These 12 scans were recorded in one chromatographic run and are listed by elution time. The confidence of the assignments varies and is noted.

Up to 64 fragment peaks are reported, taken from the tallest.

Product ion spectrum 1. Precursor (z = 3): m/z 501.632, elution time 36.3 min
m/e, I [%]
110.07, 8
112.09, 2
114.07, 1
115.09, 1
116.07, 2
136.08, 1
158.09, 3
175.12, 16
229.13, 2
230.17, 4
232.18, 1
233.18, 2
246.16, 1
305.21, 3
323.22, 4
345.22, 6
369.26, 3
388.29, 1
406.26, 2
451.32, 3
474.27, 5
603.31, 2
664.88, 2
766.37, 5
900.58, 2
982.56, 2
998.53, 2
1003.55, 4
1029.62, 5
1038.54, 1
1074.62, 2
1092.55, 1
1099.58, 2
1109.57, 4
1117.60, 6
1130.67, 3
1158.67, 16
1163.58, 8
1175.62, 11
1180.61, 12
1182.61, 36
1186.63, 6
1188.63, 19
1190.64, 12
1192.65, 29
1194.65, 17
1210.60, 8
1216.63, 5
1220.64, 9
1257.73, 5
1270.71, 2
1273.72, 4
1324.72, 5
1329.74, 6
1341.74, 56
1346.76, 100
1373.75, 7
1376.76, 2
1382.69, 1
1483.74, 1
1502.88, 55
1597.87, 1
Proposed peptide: [TMTpro]-K[TMTpro]YEEVAR
Estimated probability: 0.90
Not ruled out: none
Observed mass: 1501.874 Da
Ion assignments:
ion	m/z
R-NH3 immonium	112.09
Y immonium	136.08
y_1-NH3	158.09
y_1	175.12
y_2-NH3	229.13
y_2	246.16
tag ion	305.21
y_3	345.22
b_1++	369.26
y_4	474.27
y_5	603.31
b_6++	664.88
y_6	766.37
b_2	900.58
b_3	1029.62
a_4	1130.67
b_4	1158.67
b_5	1257.73
prec	1502.88

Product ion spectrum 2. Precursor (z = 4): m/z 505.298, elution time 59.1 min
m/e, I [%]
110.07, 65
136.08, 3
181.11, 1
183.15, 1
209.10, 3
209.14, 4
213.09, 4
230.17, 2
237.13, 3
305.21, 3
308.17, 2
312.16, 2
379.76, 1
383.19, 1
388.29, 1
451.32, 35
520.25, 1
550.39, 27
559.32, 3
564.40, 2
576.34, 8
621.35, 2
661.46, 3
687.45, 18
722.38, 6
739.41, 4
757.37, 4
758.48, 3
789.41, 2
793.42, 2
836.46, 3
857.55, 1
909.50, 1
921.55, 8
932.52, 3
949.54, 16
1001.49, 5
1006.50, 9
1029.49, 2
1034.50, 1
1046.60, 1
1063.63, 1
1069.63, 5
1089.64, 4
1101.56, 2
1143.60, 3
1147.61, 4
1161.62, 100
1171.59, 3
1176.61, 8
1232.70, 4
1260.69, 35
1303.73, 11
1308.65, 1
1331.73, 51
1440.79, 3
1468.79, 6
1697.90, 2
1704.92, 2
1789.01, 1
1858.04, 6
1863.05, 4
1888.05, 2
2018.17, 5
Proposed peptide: [TMTpro]-RDYPLPDVAHVK[TMTpro]
Estimated probability: 0.99
Not ruled out: none
Species: Rattus norvegicus
Observed mass: 2017.163 Da
Ion assignments:
ion	m/z
H immonium	110.07
Y immonium	136.08
int(AH-CO)	181.11
int(AH)	209.10
int(HV-CO)	209.14
int(PD)	213.09
int(HV)	237.13
tag ion	305.21
int(VAH)	308.17
int(PDV)	312.16
int(PDVA)	383.19
y_1	451.32
int(PDVAH)	520.25
y_2	550.39
b_2-NH3	559.32
b_2	576.34
y_3	687.45
b_3-NH3	722.38
b_3	739.41
y_4	758.48
b_4	836.46
y_5	857.55
a_5	921.55
b_5-NH3	932.52
b_5	949.54
b_6	1046.60
y_7	1069.63
b_7	1161.62
a_8	1232.70
b_8	1260.69
a_9	1303.73
b_9	1331.73
a_10	1440.79
b_10	1468.79
prec	2018.17

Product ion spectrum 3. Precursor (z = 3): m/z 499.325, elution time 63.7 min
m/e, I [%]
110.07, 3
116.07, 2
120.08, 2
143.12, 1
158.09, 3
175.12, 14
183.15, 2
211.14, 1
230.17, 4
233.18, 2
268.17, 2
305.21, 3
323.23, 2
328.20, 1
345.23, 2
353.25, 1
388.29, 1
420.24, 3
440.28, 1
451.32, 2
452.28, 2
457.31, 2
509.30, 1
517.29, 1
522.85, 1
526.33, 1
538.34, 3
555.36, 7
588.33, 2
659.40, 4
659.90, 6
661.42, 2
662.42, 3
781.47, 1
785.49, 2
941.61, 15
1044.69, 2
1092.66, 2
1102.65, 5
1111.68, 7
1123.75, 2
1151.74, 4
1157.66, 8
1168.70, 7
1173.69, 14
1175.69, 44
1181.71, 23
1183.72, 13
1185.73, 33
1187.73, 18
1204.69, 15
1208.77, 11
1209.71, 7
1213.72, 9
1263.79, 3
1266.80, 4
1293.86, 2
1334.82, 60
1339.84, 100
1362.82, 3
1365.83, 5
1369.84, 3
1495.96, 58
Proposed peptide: [TMTpro]-FGK[TMTpro]PLGIR
Estimated probability: 0.90
Not ruled out: none
Species: Rattus norvegicus
Observed mass: 1494.953 Da
Ion assignments:
ion	m/z
F immonium	120.08
y_1-NH3	158.09
y_1	175.12
tag ion	305.21
y_3-NH3	328.20
y_3	345.23
b_1	452.28
b_2	509.30
y_7++	522.85
y_5-NH3	538.34
y_5	555.36
b_3	941.61
y_7	1044.69
a_5	1123.75
b_5	1151.74
b_6	1208.77
prec	1495.96

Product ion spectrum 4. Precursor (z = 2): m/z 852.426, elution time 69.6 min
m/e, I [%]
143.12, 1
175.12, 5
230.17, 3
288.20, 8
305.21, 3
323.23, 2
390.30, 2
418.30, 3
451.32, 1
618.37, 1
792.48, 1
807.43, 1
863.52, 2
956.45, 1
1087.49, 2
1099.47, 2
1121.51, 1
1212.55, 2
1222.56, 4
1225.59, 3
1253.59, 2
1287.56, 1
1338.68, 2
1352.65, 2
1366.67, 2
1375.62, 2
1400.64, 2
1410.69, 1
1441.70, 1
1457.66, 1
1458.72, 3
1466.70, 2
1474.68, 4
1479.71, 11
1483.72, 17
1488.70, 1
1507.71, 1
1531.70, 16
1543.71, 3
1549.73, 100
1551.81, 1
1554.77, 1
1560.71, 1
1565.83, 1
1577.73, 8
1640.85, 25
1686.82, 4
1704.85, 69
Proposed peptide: [TMTpro]-ITTTAAC[Carbamidomethyl]MM[Oxidation]DLR
Estimated probability: 0.55
Not ruled out: [TMTpro]-ITTTAAC[Carbamidomethyl]M[Oxidation]MDLR 0.35
Observed mass: 1702.837 Da
Ion assignments (top candidate):
ion	m/z
y_1	175.12
y_2	288.20
tag ion	305.21
a_1	390.30
b_1	418.30
b_5	792.48
b_6	863.52
y_10-CH4SO	1121.51
y_11-CH4SO	1222.56
b_10-CH4SO	1352.65

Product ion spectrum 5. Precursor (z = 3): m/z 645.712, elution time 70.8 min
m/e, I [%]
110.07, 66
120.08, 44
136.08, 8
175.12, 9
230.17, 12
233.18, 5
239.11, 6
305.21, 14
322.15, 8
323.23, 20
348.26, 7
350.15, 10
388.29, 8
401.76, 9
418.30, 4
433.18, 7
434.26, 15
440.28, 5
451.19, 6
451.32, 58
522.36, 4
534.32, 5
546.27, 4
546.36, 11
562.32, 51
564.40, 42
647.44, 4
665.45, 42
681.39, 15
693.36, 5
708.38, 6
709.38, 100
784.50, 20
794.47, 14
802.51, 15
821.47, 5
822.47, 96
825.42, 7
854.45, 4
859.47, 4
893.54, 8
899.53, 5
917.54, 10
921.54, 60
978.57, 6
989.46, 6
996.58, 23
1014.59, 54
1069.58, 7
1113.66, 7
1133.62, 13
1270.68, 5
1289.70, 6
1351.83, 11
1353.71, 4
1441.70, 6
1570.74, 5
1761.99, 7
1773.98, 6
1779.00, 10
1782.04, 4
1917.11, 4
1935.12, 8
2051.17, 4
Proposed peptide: [TMTpro]-EQFLVPDHTIK[TMTpro]
Estimated probability: 0.99
Not ruled out: none
Species: Rattus norvegicus
Observed mass: 1934.114 Da
Ion assignments:
ion	m/z
H immonium	110.07
F immonium	120.08
int(HT)	239.11
tag ion	305.21
int(PDH)	350.15
y_4++	401.76
b_1	434.26
int(PDHT)	451.19
y_1	451.32
a_2	534.32
b_2	562.32
y_2	564.40
y_3-H2O	647.44
y_3	665.45
a_3	681.39
b_3	709.38
y_4-H2O	784.50
a_4	794.47
y_4	802.51
b_4	822.47
a_5	893.54
y_5-H2O	899.53
y_5	917.54
b_5	921.54
y_6-H2O	996.58
y_6	1014.59
y_7	1113.66
b_7	1133.62
b_8	1270.68
b_9-H2O	1353.71
prec	1935.12

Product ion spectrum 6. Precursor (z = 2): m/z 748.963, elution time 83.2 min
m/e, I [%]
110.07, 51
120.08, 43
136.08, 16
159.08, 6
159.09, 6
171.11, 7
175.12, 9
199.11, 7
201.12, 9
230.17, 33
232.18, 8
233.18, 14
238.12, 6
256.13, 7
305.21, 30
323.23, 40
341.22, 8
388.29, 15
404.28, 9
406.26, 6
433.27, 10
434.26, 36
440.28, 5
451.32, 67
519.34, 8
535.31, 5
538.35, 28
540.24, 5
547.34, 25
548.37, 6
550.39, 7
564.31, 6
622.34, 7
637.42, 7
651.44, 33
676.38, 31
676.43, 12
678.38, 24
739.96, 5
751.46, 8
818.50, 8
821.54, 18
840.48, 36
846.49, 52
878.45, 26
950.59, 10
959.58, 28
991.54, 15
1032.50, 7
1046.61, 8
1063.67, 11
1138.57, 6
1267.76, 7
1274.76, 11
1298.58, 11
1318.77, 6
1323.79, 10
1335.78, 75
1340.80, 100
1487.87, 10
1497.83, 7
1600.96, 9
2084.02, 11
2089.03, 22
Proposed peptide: [TMTpro]-ELEAVLSK[TMTpro]
Estimated probability: 0.99
Not ruled out: none
Species: Rattus norvegicus
Observed mass: 1495.911 Da
Ion assignments:
ion	m/z
tag ion	305.21
a_1	406.26
b_1	434.26
y_1	451.32
a_2	519.34
y_2	538.35
b_2	547.34
y_3	651.44
b_3	676.38
prec-H2O++	739.96
a_5	818.50
y_5	821.54
b_5	846.49
y_6	950.59
b_6	959.58
b_7	1046.61
y_7	1063.67

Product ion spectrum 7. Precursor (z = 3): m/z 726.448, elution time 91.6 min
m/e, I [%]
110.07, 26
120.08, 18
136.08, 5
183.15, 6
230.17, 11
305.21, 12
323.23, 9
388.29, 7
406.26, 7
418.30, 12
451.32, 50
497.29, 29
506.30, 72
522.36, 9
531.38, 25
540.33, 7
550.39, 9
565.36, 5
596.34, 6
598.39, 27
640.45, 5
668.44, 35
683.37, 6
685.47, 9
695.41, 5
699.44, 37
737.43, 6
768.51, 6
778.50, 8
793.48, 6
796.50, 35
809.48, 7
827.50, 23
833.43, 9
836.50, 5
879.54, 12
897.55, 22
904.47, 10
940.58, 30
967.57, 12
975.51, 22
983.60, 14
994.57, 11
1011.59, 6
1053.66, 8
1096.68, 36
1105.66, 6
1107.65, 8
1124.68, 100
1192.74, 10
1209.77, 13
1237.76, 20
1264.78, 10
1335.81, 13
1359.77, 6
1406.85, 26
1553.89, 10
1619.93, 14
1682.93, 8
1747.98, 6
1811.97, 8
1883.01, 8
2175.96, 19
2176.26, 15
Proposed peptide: [TMTpro]-LIHQTNLILQTFK[TMTpro]
Estimated probability: 0.99
Not ruled out: none
Species: Rattus norvegicus
Observed mass: 2176.322 Da
Ion assignments:
ion	m/z
H immonium	110.07
F immonium	120.08
tag ion	305.21
b_1	418.30
y_1	451.32
b_6-H2O++	497.29
b_6++	506.30
b_2	531.38
y_2	598.39
a_3	640.45
b_3	668.44
y_3	699.44
a_4	768.51
b_4	796.50
y_4-H2O	809.48
y_4	827.50
b_5-H2O	879.54
b_5	897.55
y_5	940.58
a_6	983.60
b_6-NH3	994.57
b_6	1011.59
y_6	1053.66
a_7	1096.68
b_7-NH3	1107.65
b_7	1124.68
a_8	1209.77
b_8	1237.76

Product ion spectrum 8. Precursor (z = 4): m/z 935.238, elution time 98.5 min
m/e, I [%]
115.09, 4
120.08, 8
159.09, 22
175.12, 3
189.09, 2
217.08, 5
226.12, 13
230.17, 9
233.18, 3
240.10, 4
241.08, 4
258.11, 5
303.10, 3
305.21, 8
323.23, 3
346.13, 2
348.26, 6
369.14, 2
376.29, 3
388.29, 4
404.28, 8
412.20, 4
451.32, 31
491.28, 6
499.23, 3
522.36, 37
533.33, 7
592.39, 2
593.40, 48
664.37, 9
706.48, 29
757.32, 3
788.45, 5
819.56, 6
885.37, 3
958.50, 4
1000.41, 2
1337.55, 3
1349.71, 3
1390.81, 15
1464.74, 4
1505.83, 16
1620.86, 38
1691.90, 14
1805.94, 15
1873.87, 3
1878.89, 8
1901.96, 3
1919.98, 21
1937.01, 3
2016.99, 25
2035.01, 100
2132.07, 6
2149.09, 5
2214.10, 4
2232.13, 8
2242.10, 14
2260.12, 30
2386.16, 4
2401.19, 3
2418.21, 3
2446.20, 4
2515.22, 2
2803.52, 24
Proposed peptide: [TMTpro]-VEMFFK[TMTpro]DDANNDPQWSEEQLIAAK[TMTpro]
Estimated probability: 0.99
Not ruled out: none
Observed mass: 3736.923 Da
Ion assignments:
ion	m/z
F immonium	120.08
W immonium	159.09
int(SE-CO)	189.09
int(SE)	217.08
int(PQ)	226.12
int(EQ-H2O)	240.10
int(EQ)	258.11
tag ion	305.21
int(SEE)	346.13
a_1	376.29
b_1	404.28
int(PQW)	412.20
y_1	451.32
int(PQWS)	499.23
y_2	522.36
b_2	533.33
y_3	593.40
b_3	664.37
y_4	706.48
int(PQWSEE)	757.32
y_5	819.56
b_5	958.50
b_6	1390.81
b_7	1505.83
b_8	1620.86
b_9	1691.90
b_10	1805.94
b_11-H2O	1901.96
b_11	1919.98
b_12-H2O	2016.99
b_12	2035.01
b_13	2132.07
a_14	2232.13
b_14-H2O	2242.10
b_14	2260.12
a_15	2418.21
b_15	2446.20
b_16-H2O	2515.22

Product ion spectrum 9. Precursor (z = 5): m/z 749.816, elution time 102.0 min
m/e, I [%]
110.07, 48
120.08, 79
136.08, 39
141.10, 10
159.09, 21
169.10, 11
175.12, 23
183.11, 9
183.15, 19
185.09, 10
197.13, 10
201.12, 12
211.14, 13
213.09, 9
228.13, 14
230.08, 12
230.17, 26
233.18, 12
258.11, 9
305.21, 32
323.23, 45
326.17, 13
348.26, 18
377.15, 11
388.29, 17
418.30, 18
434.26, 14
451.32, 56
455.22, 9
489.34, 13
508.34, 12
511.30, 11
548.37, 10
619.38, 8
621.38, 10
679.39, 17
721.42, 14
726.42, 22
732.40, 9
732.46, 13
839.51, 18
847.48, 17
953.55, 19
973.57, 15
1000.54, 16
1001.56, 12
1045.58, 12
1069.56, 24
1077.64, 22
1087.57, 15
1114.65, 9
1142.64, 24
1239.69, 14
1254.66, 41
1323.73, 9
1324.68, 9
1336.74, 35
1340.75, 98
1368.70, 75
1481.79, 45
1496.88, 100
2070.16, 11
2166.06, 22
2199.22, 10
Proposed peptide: [TMTpro]-HGLSSVDSLPLDELPSTVQLLPPPTPAPAPAPAR
Estimated probability: 0.90
Not ruled out: none
Species: Rattus norvegicus
Observed mass: 3744.044 Da
Ion assignments:
ion	m/z
H immonium	110.07
y_1	175.12
tag ion	305.21
b_6-H2O++	434.26
y_5	511.30
y_7	679.39
y_9	847.48
b_7	1000.54
y_11	1045.58
b_8-H2O	1069.56
b_8	1087.57
y_12	1142.64
y_13	1239.69

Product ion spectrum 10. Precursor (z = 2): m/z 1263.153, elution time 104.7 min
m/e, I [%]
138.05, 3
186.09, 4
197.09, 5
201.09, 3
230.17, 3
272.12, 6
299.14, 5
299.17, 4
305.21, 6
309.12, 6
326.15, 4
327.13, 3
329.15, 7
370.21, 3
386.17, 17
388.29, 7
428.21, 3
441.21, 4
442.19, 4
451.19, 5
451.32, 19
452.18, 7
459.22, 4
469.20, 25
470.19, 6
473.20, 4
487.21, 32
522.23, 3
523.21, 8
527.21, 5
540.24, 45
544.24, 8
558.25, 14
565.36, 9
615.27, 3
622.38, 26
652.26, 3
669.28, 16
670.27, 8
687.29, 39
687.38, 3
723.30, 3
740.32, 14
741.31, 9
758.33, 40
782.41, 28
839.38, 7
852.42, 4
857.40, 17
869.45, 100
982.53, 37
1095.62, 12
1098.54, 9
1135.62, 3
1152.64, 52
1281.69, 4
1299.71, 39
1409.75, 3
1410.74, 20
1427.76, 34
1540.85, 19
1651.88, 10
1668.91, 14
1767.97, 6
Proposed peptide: [Acetyl]-TANGTAEAVQIQFGLISC[Carbamidomethyl]GNK[TMTpro]
Estimated probability: 0.99
Not ruled out: none
Species: Rattus norvegicus
Observed mass: 2524.291 Da
Ion assignments:
ion	m/z
int(AN)	186.09
b_2-H2O	197.09
int(AE)	201.09
int(AEA)	272.12
int(AVQ)	299.17
tag ion	305.21
b_3	329.15
int(QIQ)	370.21
b_4	386.17
int(EAVQ)	428.21
y_1	451.32
a_5	459.22
b_5-H2O	469.20
b_5-NH3	470.19
b_5	487.21
b_6-H2O	540.24
b_6	558.25
y_2	565.36
y_3	622.38
b_7-H2O	669.28
b_7-NH3	670.27
b_7	687.29
b_8-H2O	740.32
b_8-NH3	741.31
b_8	758.33
y_4	782.41
b_9-H2O	839.38
y_5-NH3	852.42
b_9	857.40
y_5	869.45
y_6	982.53
y_7	1095.62
b_11	1098.54
y_8-NH3	1135.62
y_8	1152.64
y_9-H2O	1281.69
y_9	1299.71
y_10-H2O	1409.75
y_10-NH3	1410.74
y_10	1427.76
y_11	1540.85
y_12-NH3	1651.88
y_12	1668.91
y_13	1767.97

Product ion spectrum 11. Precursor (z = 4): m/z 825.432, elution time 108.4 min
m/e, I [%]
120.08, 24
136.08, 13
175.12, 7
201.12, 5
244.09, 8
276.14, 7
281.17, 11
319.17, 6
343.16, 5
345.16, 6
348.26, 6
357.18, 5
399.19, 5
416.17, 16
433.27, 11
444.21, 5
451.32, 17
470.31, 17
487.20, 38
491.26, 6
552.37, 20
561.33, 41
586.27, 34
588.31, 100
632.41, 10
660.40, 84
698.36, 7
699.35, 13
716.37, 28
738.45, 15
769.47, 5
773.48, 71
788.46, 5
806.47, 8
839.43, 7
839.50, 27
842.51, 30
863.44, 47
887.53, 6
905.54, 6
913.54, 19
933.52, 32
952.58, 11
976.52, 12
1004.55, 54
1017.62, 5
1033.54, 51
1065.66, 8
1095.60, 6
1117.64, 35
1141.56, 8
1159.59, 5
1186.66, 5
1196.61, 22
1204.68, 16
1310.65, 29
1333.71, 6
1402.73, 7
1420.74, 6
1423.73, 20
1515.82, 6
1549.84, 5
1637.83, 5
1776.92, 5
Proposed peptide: [TMTpro]-QQVLC[Carbamidomethyl]ALSESLQDVLNYGLFQPATSGR
Estimated probability: 0.99
Not ruled out: none
Species: Rattus norvegicus
Observed mass: 3297.699 Da
Ion assignments:
ion	m/z
F immonium	120.08
Y immonium	136.08
y_1	175.12
int(LS)	201.12
int(QD)	244.09
int(FQ)	276.14
y_3	319.17
int(QDV)	343.16
int(LC[Carbamidomethyl]A)	345.16
int(LQD)	357.18
b_1	433.27
int(SLQD)	444.21
y_5	491.26
b_2	561.33
y_6	588.31
a_3	632.41
b_3	660.40
y_7-H2O	698.36
y_7	716.37
b_4	773.48
y_8	863.44
b_5	933.52
y_9	976.52
b_6	1004.55
y_10	1033.54
b_7	1117.64
b_8-H2O	1186.66
y_11	1196.61
b_8	1204.68
y_12	1310.65
b_9	1333.71
b_10-H2O	1402.73
b_10	1420.74
y_13	1423.73
b_11-H2O	1515.82
y_15	1637.83
b_13	1776.92

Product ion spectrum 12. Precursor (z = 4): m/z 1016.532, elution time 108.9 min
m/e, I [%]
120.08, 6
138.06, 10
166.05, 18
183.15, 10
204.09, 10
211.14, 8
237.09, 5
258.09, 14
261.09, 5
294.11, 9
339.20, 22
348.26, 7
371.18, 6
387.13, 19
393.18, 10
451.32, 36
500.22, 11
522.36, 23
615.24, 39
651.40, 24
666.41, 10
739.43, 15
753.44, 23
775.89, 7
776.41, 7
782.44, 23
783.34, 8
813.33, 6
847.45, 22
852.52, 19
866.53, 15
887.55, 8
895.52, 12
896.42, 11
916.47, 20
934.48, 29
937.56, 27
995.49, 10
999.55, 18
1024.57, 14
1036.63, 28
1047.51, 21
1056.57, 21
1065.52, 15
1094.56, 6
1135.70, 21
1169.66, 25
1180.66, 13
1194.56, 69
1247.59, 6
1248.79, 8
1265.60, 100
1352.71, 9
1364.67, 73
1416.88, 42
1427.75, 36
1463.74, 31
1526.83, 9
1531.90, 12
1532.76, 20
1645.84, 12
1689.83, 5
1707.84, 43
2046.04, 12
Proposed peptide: [TMTpro]-DLDQASMEAVVSLLAGLPLQPEEGDGVELMEAK[TMTpro]
Estimated probability: 0.99
Not ruled out: none
Species: Rattus norvegicus
Observed mass: 4062.099 Da
Ion assignments:
ion	m/z
int(LP-CO)	183.15
int(LP)	211.14
int(ME)	261.09
int(PLQ)	339.20
y_1	451.32
y_2	522.36
y_3	651.40
b_4	776.41
y_4	782.44
b_5	847.45
y_5	895.52
b_6-H2O	916.47
b_6	934.48
y_6	1024.57
b_7-H2O	1047.51
b_7	1065.52
y_8	1180.66
b_8	1194.56
b_9-H2O	1247.59
b_9	1265.60
y_10	1352.71
b_10	1364.67
b_11	1463.74
b_12-H2O	1532.76
b_13-H2O	1645.84
y_13-H2O	1689.83
y_13	1707.84
y_16	2046.04

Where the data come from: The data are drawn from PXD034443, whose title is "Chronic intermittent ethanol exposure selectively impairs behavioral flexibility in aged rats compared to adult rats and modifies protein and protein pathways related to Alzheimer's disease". The sample is from Rattus norvegicus. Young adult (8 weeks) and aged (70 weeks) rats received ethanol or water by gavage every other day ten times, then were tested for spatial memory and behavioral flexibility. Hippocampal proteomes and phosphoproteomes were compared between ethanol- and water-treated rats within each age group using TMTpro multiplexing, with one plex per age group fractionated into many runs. Sample conditions: material: hippocampus; time: young adult (8 weeks old at start); tmt mix: ethanol gavage and water gavage rats; fraction: 3. Digestion: trypsin. Mass spectrometer: Q Exactive HF.